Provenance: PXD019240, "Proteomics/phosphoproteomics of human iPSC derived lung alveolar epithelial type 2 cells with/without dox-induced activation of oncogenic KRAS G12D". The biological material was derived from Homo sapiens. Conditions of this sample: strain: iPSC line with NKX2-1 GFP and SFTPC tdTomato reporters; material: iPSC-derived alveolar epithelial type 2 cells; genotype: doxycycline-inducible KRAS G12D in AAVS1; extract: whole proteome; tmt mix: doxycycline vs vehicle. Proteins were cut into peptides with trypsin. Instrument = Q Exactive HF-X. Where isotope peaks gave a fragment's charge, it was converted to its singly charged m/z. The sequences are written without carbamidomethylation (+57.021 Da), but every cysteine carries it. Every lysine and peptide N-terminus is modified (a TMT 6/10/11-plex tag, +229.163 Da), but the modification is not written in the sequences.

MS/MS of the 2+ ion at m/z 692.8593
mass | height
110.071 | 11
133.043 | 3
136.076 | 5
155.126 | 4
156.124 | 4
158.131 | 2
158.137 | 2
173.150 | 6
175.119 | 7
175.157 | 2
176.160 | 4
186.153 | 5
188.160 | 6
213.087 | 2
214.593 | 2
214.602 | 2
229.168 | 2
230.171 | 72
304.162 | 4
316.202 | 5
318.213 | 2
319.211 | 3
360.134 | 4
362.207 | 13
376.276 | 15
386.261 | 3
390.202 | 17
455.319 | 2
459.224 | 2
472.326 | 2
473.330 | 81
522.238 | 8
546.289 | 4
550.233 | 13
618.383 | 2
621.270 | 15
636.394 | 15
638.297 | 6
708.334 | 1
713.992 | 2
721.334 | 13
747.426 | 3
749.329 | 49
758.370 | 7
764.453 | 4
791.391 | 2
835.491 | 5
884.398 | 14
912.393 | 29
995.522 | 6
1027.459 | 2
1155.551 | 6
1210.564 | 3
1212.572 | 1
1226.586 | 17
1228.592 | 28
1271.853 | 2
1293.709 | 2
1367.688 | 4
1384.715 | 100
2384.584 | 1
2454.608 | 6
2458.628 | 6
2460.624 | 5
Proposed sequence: CCAQYPK - very strong
Molecular formula: C54[13C]8H99N13[15N]2O16S2 | Monoisotopic mass: 1383.7045 Da | Matched intensity: 72% | Bond coverage: 6 of 6 | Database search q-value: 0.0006 | Organism: Homo sapiens | Residues the ladder does not order: none
Assigned peaks: 376.28 [y1] | 473.33 [y2] | 636.39 [y3] | 764.45 [y4] | 835.49 [y5] | 995.52 [y6] | 390.20 [b1] | 550.23 [b2] | 621.27 [b3] | 749.33 [b4] | 912.39 [b5] | 455.32 [y2-H2O] | 618.38 [y3-H2O] | 747.43 [y4-NH3] | 362.21 [a1] | 522.24 [a2] | 721.33 [a4] | 884.40 [a5] | 1384.72 [p] | 360.13 [int CAQ] | 133.04 [C(cam) immonium] | 136.08 [Y immonium] | 230.17 [tag ion]